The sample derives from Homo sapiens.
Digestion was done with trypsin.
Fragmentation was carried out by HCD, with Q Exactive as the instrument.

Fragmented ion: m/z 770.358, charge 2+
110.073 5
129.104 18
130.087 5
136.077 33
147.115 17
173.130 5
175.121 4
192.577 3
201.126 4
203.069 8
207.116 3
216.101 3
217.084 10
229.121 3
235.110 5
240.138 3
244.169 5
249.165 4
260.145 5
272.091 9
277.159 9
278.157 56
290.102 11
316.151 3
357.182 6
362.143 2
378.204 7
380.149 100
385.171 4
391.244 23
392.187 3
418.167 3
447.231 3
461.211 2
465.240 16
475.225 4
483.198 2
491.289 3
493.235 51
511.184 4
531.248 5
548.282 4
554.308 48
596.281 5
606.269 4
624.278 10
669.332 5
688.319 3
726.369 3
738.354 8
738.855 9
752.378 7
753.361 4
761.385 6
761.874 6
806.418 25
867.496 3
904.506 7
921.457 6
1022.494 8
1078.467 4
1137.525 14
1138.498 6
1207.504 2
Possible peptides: {"SDSLDTDPSMLGSSK": "99%"}
Calculated mass: 1538.6770 Da
Cleavages seen: 8 of 14
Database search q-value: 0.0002
Specificity: one end was not made by the enzyme
Peak identities: y1 = 147.115 | y4 = 378.204 | y5 = 491.289 | y8 = 806.418 | y10 = 1022.494 | y11 = 1137.525 | b2 = 203.069 | b3 = 290.102 | y1-H2O = 129.104 | y1-NH3 = 130.087 | b3-H2O = 272.091